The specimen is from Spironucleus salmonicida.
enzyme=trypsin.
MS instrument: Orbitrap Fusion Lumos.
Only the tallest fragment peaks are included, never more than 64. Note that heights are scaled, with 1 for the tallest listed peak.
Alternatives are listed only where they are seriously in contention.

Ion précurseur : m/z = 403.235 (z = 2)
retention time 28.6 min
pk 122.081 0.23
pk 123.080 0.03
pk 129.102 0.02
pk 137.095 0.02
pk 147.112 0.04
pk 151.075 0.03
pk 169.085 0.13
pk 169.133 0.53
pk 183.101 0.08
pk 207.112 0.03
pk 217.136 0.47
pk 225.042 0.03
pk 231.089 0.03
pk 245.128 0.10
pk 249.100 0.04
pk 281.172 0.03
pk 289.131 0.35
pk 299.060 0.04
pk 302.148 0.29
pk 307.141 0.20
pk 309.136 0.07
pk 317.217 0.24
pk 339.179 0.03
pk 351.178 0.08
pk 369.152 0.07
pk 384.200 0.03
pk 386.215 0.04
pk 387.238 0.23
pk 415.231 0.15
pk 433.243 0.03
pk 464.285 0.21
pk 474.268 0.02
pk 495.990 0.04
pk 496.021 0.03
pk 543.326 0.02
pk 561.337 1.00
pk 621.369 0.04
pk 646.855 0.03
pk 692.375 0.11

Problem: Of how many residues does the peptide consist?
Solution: Length: 7 residues.

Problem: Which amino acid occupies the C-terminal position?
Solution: That is lysine (K).

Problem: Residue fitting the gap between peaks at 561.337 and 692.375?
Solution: For a gap of 131.038, the match is methionine (M), with residue mass 131.040.

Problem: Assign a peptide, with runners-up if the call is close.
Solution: {"IMPFGLK": "99%"}

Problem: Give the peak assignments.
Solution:
- y1-18, 129.102
- y1, 147.112
- a2, 217.136
- b2, 245.128
- y5^2, 281.172
- internal PFG, 302.148
- y3, 317.217
- internal PFGL, 415.231
- y4, 464.285
- y5, 561.337
- y6, 692.375

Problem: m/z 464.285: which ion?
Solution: That peak, m/z 464.285, is y4: the last 4 residues (FGLK), charge 1+.

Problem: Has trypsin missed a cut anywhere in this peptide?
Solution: It has none.

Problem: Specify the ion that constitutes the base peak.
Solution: mz=561.337; ion=y5; description=the last 5 residues (PFGLK), charge 1+

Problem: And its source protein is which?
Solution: Uncharacterized protein (SS50377_25606, A0A9P8LNL7), residues 1285 to 1291; the same sequence is also encoded elsewhere (other genes: 9).